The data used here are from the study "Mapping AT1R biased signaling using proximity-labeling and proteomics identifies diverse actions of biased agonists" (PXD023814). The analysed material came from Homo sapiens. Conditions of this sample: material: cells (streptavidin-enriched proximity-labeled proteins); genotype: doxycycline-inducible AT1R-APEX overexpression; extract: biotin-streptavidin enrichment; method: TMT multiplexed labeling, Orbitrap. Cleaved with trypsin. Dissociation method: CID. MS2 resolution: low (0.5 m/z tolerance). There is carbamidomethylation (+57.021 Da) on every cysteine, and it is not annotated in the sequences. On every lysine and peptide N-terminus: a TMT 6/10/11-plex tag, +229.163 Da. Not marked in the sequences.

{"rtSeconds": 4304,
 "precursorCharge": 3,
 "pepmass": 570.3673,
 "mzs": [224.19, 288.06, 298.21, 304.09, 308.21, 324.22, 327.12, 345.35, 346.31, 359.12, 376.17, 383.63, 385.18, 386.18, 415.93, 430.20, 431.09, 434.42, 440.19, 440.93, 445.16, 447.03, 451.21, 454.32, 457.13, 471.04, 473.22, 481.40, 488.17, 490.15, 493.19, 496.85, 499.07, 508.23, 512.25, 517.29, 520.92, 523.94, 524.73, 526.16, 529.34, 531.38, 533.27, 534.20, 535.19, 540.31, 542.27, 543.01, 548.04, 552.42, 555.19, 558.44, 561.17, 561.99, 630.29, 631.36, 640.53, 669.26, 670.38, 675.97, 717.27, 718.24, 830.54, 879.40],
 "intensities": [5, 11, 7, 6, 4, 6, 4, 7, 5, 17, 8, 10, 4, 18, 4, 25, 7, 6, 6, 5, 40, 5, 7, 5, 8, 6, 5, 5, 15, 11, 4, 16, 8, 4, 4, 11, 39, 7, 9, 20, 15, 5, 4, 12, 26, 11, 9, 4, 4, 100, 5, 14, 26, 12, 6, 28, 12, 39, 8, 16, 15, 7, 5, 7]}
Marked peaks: 288.06 (y2) | 359.12 (y3) | 386.18 (b2) | 430.20 (y4) | 431.09 (y4+i) | 440.19 (b7^2) | 496.85 (b8^2) | 520.92 (y10^2) | 529.34 (y5) | 540.31 (b9^2) | 542.27 (a4) | 630.29 (y6) | 631.36 (b11-18^2) | 640.53 (b11^2) | 669.26 (b5) | 670.38 (b5+i) | 675.97 (b12^2) | 717.27 (y7) | 718.24 (y7+i) | 830.54 (y8) | 879.40 (b7)
Proposed sequence: VGLAVPILSTVAALR
ID confidence: 99%
Modified residues: only the fixed ones | Chemical formula: C76[13C]4H142N19[15N]O20 | Theoretical neutral mass: 1708.0814 Da | Source protein: Ubiquitin carboxyl-terminal hydrolase 43 (USP43, Q70EL4) | Position in protein: 296-310 | Order not fixed by the main ion series: V1-G2, L3-V5, P6-I7, L14-R15